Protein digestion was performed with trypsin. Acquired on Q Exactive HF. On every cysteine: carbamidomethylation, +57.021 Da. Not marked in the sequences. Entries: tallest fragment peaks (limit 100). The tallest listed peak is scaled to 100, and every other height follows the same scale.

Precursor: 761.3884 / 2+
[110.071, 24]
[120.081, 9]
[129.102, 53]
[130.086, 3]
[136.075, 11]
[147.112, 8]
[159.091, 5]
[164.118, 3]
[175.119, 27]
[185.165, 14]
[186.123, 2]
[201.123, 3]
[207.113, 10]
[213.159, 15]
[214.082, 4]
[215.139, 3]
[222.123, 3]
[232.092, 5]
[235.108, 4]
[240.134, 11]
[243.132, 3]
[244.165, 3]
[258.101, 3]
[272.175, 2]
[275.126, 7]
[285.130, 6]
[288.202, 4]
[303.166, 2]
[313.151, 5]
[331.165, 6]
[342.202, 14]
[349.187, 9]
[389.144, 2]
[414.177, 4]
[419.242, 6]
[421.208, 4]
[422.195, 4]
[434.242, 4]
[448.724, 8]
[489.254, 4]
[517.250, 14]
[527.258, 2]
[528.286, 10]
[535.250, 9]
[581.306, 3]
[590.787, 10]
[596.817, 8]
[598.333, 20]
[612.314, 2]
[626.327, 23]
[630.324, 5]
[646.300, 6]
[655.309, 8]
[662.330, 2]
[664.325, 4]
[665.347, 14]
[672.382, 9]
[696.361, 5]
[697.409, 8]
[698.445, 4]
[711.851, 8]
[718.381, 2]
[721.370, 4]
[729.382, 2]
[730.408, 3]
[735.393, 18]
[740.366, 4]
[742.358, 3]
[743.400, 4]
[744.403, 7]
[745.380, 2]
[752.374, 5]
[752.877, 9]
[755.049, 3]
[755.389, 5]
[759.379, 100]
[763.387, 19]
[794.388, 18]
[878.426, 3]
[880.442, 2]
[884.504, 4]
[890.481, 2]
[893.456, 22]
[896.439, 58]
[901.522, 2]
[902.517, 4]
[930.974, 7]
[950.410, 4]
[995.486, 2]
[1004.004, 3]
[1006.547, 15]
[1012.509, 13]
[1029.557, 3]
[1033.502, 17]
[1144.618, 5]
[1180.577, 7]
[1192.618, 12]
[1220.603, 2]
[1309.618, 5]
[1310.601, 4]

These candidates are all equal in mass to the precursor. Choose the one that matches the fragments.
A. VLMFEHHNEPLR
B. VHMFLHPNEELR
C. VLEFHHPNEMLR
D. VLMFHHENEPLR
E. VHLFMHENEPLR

Choice C (VLEFHHPNEMLR). Match counts for b and y ions: 6 for A, 3 for B, 18 for C, 6 for D and 3 for E.

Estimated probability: 0.99
Peak assignments:
ion	m/z
y6	759.379
y7	896.439
y1	175.119
Imm-H	110.071
b5	626.327
a5	598.333
b6	763.387
a6	735.393
y8	1033.502
b2	213.159
y8^2+	517.250
b3	342.202
a2	185.165
y9^2+	590.787
p-17^2+	752.877
Imm-F	120.081
y11^2+	711.851
y10^2+	655.309
y7^2+	448.724
y9	1180.577
HH internal	275.126
y10-18^2+	646.300
y3	419.242
y10	1309.618
p-18^2+	752.374
EFH internal	414.177
FHH internal	422.195
y2	288.202
y6-17	742.358
LE-28 internal	215.139
y7-18	878.426
LE internal	243.132
y5	662.330
b6-18	745.380
LEFH internal	527.258